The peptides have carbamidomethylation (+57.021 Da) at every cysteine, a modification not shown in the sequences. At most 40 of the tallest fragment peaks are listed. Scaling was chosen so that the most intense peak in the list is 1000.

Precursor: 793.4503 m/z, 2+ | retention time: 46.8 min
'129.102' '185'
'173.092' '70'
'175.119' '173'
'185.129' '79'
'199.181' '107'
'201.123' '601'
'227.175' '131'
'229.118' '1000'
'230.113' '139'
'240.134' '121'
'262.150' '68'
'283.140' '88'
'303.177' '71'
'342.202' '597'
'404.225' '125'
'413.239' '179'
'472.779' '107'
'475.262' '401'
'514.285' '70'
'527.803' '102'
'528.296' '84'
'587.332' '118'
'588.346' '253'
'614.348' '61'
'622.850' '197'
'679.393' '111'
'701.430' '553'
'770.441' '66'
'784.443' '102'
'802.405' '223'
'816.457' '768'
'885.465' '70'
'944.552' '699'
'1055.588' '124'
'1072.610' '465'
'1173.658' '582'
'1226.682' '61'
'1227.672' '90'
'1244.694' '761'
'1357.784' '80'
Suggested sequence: DLIATQKDLIATQR, probability 99%
Formula: C68H120N20O23
Calculated monoisotopic mass: 1584.8835 Da
Share of listed intensity explained: 92%
Organism: Homo sapiens
Precursor neutral mass: 1584.886 Da
Order not fixed by the main ion series: D1-L2
Marked peaks: AT internal 173.092, y1 175.119, IA internal 185.129, LI-CO internal 199.181, a2 201.123, LI internal 227.175, b2 229.118, TQ internal 230.113, y2 303.177, b3 342.202, y3 404.225, b4 413.239, y8^2 472.779, y4 475.262, b5 514.285, y9-H2O^2 527.803, y9-NH3^2 528.296, y10^2 587.332, y5 588.346, y11^2 622.850, y12^2 679.393, y6 701.430, b7 770.441, prec-H2O^2 784.443, y7 816.457, b8 885.465, y8 944.552, y9-NH3 1055.588, y9 1072.610, y10 1173.658, y11-H2O 1226.682, y11-NH3 1227.672, y11 1244.694, y12 1357.784

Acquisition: The sample comes from Homo sapiens. Cleaved with trypsin. For these spectra the fragmentation method was HCD.